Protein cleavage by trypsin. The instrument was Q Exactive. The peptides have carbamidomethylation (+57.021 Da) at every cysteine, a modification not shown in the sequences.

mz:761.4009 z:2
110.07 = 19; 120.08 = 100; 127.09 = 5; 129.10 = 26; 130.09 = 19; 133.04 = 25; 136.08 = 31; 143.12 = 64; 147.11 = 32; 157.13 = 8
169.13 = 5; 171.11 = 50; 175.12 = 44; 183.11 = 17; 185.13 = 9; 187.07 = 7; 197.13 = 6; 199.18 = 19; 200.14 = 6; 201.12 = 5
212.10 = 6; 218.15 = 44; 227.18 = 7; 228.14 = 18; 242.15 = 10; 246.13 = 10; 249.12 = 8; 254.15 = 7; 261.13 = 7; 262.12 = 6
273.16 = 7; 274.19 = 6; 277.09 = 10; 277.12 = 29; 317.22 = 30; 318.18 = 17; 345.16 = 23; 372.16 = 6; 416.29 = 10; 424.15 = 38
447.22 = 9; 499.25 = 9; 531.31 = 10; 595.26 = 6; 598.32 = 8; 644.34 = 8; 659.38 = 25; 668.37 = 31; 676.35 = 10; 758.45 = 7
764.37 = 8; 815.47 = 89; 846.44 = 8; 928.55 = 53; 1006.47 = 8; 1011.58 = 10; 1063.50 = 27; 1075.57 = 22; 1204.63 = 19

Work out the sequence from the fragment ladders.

At charge 2+, a precursor m/z of 761.4009 gives a neutral mass of 1520.787 Da.

y ladder (C-terminus first), start = water + proton (19.018):
y1 147.11: +128.09 = K
y2 218.15: +71.04 = A
y3 317.22: +99.07 = V
y4 416.29: +99.07 = V
y5 531.31: +115.02 = D
y6 659.38: +128.07 = Q
y7 758.45: +99.07 = V
y8 815.47: +57.02 = G
y9 928.55: +113.08 = L/I
y10 1075.57: +147.02 = M(+15.99)
y11 1204.63: +129.06 = E
Last y -> MH+ (whole peptide): 317.16 = residues not identified by this step

b-ion series, N-terminus onward, starting at 1.007 (a proton):
b2 171.11: +170.10 = a gap, perhaps A + V, or G + L/I
b3 318.18: +147.07 = F
b4 447.22: +129.04 = E
b? 764.37: +317.15 = residues not identified by this step

These singly charged ions give only part of the sequence: <170.10>FEM[Oxidation]LGVQDVVAK. L stands for leucine or isoleucine, which have the same mass.

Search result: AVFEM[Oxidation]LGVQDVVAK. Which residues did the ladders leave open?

170.10 = AV (calculated 170.106)
Peptide mass: 1520.791 Da (calculated).

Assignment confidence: confident
Ion assignments: immonium F 120.08, y1-H2O 129.10, y1-NH3 130.09, a2 143.12, y1 147.11, b2 171.11, y2-H2O 200.14, y2-NH3 201.12, y2 218.15, int(VQ) 228.14, int(FE-CO) 249.12, int(M[Oxidation]L) 261.13, int(EM[Oxidation]) 277.09, int(FE) 277.12, y3 317.22, b3 318.18, y4 416.29, int(FEM[Oxidation]) 424.15, b4 447.22, y5 531.31, y6 659.38, y12++ 676.35, y7 758.45, b7 764.37, y8 815.47, y9 928.55, y10 1075.57, y11 1204.63